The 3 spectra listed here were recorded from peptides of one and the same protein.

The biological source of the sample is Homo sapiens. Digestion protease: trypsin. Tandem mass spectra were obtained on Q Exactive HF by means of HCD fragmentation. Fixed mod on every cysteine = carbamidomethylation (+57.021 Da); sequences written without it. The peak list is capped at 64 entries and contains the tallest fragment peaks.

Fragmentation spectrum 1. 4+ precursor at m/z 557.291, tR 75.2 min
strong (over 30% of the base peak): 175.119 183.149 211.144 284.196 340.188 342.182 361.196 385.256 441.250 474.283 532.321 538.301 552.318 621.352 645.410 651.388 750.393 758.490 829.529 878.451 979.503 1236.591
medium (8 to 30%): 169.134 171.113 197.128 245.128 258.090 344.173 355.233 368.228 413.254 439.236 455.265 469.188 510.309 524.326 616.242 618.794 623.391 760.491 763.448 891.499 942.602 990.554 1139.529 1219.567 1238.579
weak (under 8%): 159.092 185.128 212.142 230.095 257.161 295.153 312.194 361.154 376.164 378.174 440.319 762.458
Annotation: 175.12 [y1], 361.20 [y2], 474.28 [y3], 621.35 [y4], 750.39 [y5], 878.45 [y6], 979.50 [y7], 1139.53 [y8], 1236.59 [y9], 618.79 [y9(2+)], 197.13 [b2], 441.25 [b4], 538.30 [b5], 651.39 [b6], 344.17 [y2-NH3], 169.13 [a2], 413.25 [a4], 510.31 [a5], 623.39 [a6], 183.15 [internal PL-CO], 211.14 [internal PL], 230.10 [internal PC-CO], 245.13 [internal PF], 258.09 [internal PC], 340.19 [internal PLE], 342.18 [internal PPF], 439.24 [internal PPFP], 455.27 [internal PFPL], 552.32 [internal PPFPL], 616.24 [internal PCTQE], 159.09 [W immonium]
Hits:
- VPPFPLPLEPCTQEFLWR 0.99

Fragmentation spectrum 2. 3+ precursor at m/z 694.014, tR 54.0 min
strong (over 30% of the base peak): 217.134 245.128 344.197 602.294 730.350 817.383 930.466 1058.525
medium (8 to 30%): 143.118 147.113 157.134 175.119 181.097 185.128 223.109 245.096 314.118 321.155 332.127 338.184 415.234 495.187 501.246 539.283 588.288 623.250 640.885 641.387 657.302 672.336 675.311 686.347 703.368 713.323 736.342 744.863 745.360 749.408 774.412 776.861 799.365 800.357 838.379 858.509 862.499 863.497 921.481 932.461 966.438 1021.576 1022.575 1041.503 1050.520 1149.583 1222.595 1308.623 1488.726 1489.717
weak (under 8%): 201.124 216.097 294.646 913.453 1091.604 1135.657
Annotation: 175.12 [y1], 338.18 [y2], 501.25 [y3], 602.29 [y4], 730.35 [y5], 817.38 [y6], 930.47 [y7], 1058.53 [y8], 1308.62 [y10], 776.86 [y12(2+)], 185.13 [b2], 321.16 [y2-NH3], 713.32 [y5-NH3], 800.36 [y6-NH3], 1041.50 [y8-NH3], 744.86 [y12-CH4SO(2+)], 157.13 [a2], 201.12 [internal LS], 216.10 [internal SQ], 217.13 [internal PF-CO], 245.10 [internal PM(ox)], 245.13 [internal PF], 314.12 [internal PM(ox)S-H2O], 332.13 [internal PM(ox)S], 344.20 [internal PFV], 495.19 [internal PM(ox)SY], 588.29 [internal PFVPM(ox)], 623.25 [internal PM(ox)SYQ], 745.36 [y12-CH4SO(2+) iso1]
Hits:
- ALPFVPM(ox)SYQLSQTYYR 0.99

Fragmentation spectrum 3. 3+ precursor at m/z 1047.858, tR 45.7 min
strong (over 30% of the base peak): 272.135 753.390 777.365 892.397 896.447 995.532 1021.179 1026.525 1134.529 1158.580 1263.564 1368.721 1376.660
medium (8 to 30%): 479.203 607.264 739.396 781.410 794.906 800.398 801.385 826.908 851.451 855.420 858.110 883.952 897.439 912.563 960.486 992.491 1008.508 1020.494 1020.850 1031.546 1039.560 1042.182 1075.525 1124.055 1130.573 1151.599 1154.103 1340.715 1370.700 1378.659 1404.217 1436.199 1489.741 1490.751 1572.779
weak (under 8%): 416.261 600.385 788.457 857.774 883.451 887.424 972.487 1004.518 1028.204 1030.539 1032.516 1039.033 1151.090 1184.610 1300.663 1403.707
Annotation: 479.20 [y4], 607.26 [y5], 777.37 [y7], 892.40 [y8], 1020.49 [y9], 1134.53 [y10], 1263.56 [y11], 1376.66 [y12], 1489.74 [y13], 887.42 [y15(2+)], 992.49 [y17(2+)], 272.14 [b2], 781.41 [b7], 896.45 [b8], 995.53 [b9], 1158.58 [b10], 1368.72 [b12], 753.39 [b13(2+)], 826.91 [b14(2+)], 883.45 [b15(2+)], 1004.52 [b17(2+)], 1404.22 [b25(2+)], 1572.78 [y14-CH4SO], 855.42 [y15-CH4SO(2+)], 960.49 [y17-CH4SO(2+)], 1378.66 [y24-NH3(2+)], 1340.72 [a12], 1026.53 [parent-CH4SO(3+)], 1042.18 [parent-NH3(3+)], 1490.75 [y13 iso1]
Hits:
- RDPVALEDVYPIHM(ox)ILENKDGIQGSCR 0.99

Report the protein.
General transcription factor 3C polypeptide 1 (GTF3C1, Q12789).